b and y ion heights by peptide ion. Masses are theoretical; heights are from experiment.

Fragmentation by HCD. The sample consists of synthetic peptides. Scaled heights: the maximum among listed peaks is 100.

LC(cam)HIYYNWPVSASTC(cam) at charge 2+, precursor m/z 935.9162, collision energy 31
#1 179.048  100 "y1"
#2 280.096  69 "y2"
#3 367.128  28 "y3"
#4 411.181  52 "b3"
#5 438.165  6 "y4"
#6 524.265  43 "b4"
#7 525.197  12 "y5"
#8 575.761  7 "b8^2+"
#9 624.287  11 "b9^2+"
#10 687.328  31 "b5"
#11 721.319  37 "y7"
#12 850.392  26 "b6"
#13 907.398  8 "y8"
#14 964.435  40 "b7"
#15 1150.514  69 "b8"
#16 1346.635  7 "b10"

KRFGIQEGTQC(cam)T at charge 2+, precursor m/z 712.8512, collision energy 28
#1 120.066  6 "y1"
#2 280.096  100 "y2"
#3 285.203  16 "b2"
#4 365.722  1 "b6^2+"
#5 408.155  17 "y3"
#6 430.243  3 "b7^2+"
#7 432.272  3 "b3"
#8 458.754  3 "b8^2+"
#9 489.293  5 "b4"
#10 509.202  6 "y4"
#11 509.277  14 "b9^2+"
#12 566.224  8 "y5"
#13 573.307  57 "b10^2+"
#14 602.377  30 "b5"
#15 653.322  77 "b11^2+"
#16 730.436  38 "b6"
#17 823.325  7 "y7"
#18 859.478  37 "b7"
#19 916.500  15 "b8"
#20 1017.548  23 "b9"
#21 1140.499  4 "y10"
#22 1145.606  46 "b10"
#23 1296.600  4 "y11"

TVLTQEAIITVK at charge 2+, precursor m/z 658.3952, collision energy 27
#1 147.113  8 "y1"
#2 201.123  96 "b2"
#3 246.181  5 "y2"
#4 314.207  24 "b3"
#5 347.229  21 "y3"
#6 415.255  7 "b4"
#7 451.271  14 "y8^2+"
#8 460.313  18 "y4"
#9 501.795  14 "y9^2+"
#10 558.337  26 "y10^2+"
#11 573.397  9 "y5"
#12 644.434  24 "y6"
#13 743.393  2 "b7"
#14 773.477  43 "y7"
#15 856.477  2 "b8"
#16 901.535  49 "y8"
#17 1002.583  89 "y9"
#18 1115.667  100 "y10"

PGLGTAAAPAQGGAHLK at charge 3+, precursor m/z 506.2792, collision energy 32
#1 147.113  52 "y1"
#2 155.081  34 "b2"
#3 260.197  8 "y2"
#4 268.166  12 "b3"
#5 291.672  7 "y6^2+"
#6 325.187  13 "b4"
#7 355.701  6 "y7^2+"
#8 397.256  10 "y3"
#9 426.235  9 "b5"
#10 439.746  100 "y9^2+"
#11 475.264  16 "y10^2+"
#12 497.272  35 "b6"
#13 525.314  8 "y5"
#14 568.309  61 "b7"
#15 582.336  69 "y6"
#16 629.320  6 "b15^2+"
#17 639.346  60 "b8"
#18 710.389  37 "y16^2+"
#19 710.394  37 "y7"
#20 781.432  38 "y8"
#21 807.436  9 "b10"
#22 878.484  53 "y9"

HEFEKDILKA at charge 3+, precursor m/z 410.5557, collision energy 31
#1 218.150  66 "y2"
#2 267.109  100 "b2"
#3 331.234  25 "y3"
#4 393.674  63 "b6^2+"
#5 414.177  57 "b3"
#6 450.217  30 "b7^2+"
#7 543.220  32 "b4"

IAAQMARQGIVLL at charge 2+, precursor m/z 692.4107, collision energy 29
#1 132.102  22 "y1"
#2 185.128  81 "b2"
#3 256.166  28 "b3"
#4 384.224  11 "b4"
#5 564.832  34 "y10^2+"
#6 570.321  24 "b11^2+"
#7 600.350  100 "y11^2+"
#8 626.863  45 "b12^2+"
#9 635.869  32 "y12^2+"
#10 1128.656  14 "y10"
#11 1199.693  17 "y11"

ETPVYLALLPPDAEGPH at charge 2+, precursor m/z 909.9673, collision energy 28
#1 156.077  1 "y1"
#2 231.098  1 "b2"
#3 253.130  1 "y2"
#4 310.151  4 "y3"
#5 328.150  1 "b3"
#6 427.219  3 "b4"
#7 439.194  1 "y4"
#8 510.231  7 "y5"
#9 590.282  4 "b5"
#10 625.258  2 "y6"
#11 703.366  4 "b6"
#12 722.310  4 "y7"
#13 746.396  1 "y14^2+"
#14 774.403  7 "b7"
#15 794.922  1 "y15^2+"
#16 819.363  100 "y8"
#17 887.487  10 "b8"
#18 932.447  15 "y9"
#19 1000.571  5 "b9"
#20 1045.531  8 "y10"
#21 1116.568  9 "y11"
#22 1229.652  4 "y12"
#23 1392.716  2 "y13"
#24 1491.784  1 "y14"
#25 1588.837  1 "y15"